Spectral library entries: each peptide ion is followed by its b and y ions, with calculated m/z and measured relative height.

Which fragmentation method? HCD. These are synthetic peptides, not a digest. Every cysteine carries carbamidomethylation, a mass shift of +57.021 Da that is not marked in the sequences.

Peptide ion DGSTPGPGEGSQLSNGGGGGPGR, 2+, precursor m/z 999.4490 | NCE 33
175.119   1061 y1
260.088   418 b3
329.193   490 y3
386.215   539 y4
500.258   394 y6
614.300   912 y8
728.343   736 y9
742.348   3186 y17++
770.859   701 y18++
798.326   435 b9
815.375   1931 y10
819.385   10000 y19++
869.909   765 y20++
928.460   1093 y11
1056.518   495 y12
1143.550   630 y13
1200.572   2686 y14
1329.614   804 y15
1386.636   533 y16
1483.688   1584 y17
1540.710   740 y18
1637.763   1229 y19

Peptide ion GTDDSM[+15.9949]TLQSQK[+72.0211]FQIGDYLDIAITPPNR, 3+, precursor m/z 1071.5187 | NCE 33
159.076   141 b2
175.119   966 y1
242.137   130 y4++
274.103   110 b3
386.215   415 y3
389.130   120 b4
476.162   151 b5
483.267   10000 y4
584.315   4927 y5
623.198   278 b6
690.801   294 b12++
697.399   2854 y6
724.245   350 b7
768.436   3950 y7
837.329   573 b8
881.520   2402 y8
965.388   740 b9
996.547   3047 y9
1052.420   237 b10
1109.631   1448 y10
1180.479   224 b11
1272.695   892 y11
1380.595   339 b12
1387.722   813 y12
1444.743   3345 y13
1462.697   196 b26++
1527.663   401 b13
1557.827   997 y14
1685.886   195 y15

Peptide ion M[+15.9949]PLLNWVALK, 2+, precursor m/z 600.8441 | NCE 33
147.113   7827 y1
245.095   4229 b2
260.197   6064 y2
331.234   6899 y3
358.180   5029 b3
430.302   3079 y4
471.264   609 b4
527.326   2969 y9++
585.307   875 b5
616.382   3044 y5
730.425   6899 y6
771.386   2169 b6
843.509   10000 y7
870.454   473 b7
941.491   356 b8
956.593   5708 y8
1053.646   3889 y9

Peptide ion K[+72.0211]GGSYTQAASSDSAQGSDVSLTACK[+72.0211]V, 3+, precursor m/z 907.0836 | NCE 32
118.086   1749 y1
258.145   912 b2
315.166   2155 b3
318.202   10000 y2
397.688   78 b7++
402.198   1451 b4
425.721   584 y7++
433.206   3792 b8++
468.725   582 b9++
478.233   363 y3
512.241   1388 b10++
565.262   2145 b5
613.270   1223 b12++
650.318   746 y5
656.786   80 b13++
666.309   1550 b6
692.305   449 b14++
784.845   130 b16++
794.368   3447 b7
848.888   1064 y16++
865.405   2141 b8
885.874   246 b18++
927.923   340 y18++
936.442   3110 b9
1023.474   878 b10
1064.529   386 y9
1121.509   143 b23++
1225.533   1011 b12
1260.064   45 y25++
1312.565   1312 b13
1383.602   1417 b14
1511.661   198 b15

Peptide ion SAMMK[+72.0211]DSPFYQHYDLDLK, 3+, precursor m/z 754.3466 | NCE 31
147.113   7246 y1
159.076   3943 b2
260.197   10000 y2
290.117   5825 b3
302.171   131 y5++
311.140   730 b5++
375.224   1427 y3
421.157   480 b4
452.232   704 y7++
488.308   1711 y4
534.230   608 b9++
597.793   511 y9++
603.335   1114 y5
615.762   180 b10++
621.273   406 b5
671.327   526 y10++
719.854   1687 y11++
763.370   2915 y12++
766.398   1510 y6
820.883   2600 y13++
903.457   2032 y7
920.385   16 b8
920.941   2111 y14++
986.461   900 y15++
1031.516   1761 y8
1051.982   251 y16++
1067.454   86 b9
1194.579   1409 y9
1341.647   417 y10
1438.700   889 y11
1525.732   491 y12
1640.759   290 y13
1840.875   21 y14

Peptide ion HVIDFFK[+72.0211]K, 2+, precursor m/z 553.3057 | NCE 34
147.113   6177 y1
237.135   10000 b2
347.229   8735 y2
350.219   1322 b3
465.246   2112 b4
494.297   2252 y3
612.314   1942 b5
641.366   3357 y4
756.393   2305 y5
759.382   2554 b6
869.477   8398 y6
968.545   3074 y7

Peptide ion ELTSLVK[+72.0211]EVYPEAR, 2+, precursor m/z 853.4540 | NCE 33
175.119   1115 y1
243.134   1299 b2
246.156   2090 y2
344.182   542 b3
375.199   187 y3
431.214   587 b4
432.217   96 y7++
472.251   5391 y4
532.275   278 y8++
544.298   687 b5
581.809   70 y9++
635.315   4636 y5
643.366   400 b6
734.383   3210 y6
843.482   250 b7
863.426   5698 y7
972.525   208 b8
1063.542   10000 y8
1071.593   97 b9
1162.610   7188 y9
1275.694   1750 y10
1362.726   2114 y11
1463.774   1260 y12

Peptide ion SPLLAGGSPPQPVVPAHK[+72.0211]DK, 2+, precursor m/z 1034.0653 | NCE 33
185.092   1392 b2
298.176   4521 b3
411.260   2773 b4
462.256   1235 y3
482.297   1311 b5
596.340   728 b7
599.315   1537 y4
683.372   1189 b8
692.883   3425 y12++
767.405   10000 y6
866.473   1995 y7
1062.594   4465 y9
1287.706   1530 y11
1384.758   6357 y12
1471.790   729 y13
1528.812   721 y14
1585.833   2023 y15
1656.870   1432 y16

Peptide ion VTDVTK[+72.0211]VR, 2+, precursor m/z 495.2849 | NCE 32
175.119   1727 y1
201.123   3959 b2
274.187   336 y2
316.150   1411 b3
337.713   290 y5++
415.219   70 b4
474.303   1122 y3
516.266   136 b5
575.351   4929 y4
674.420   3368 y5
716.383   360 b6
789.446   10000 y6
890.494   3523 y7

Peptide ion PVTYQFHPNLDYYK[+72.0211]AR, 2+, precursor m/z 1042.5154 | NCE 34
175.119   2089 y1
197.128   1097 b2
298.176   1720 b3
461.239   402 b4
589.298   847 b5
736.366   729 b6
748.370   398 y11++
772.399   2634 y5
873.425   1311 b7
887.426   515 y6
893.931   352 y13++
1000.510   500 y7
1114.553   542 y8
1211.605   10000 y9
1348.664   2764 y10
1495.733   1726 y11
1623.791   560 y12
1786.855   424 y13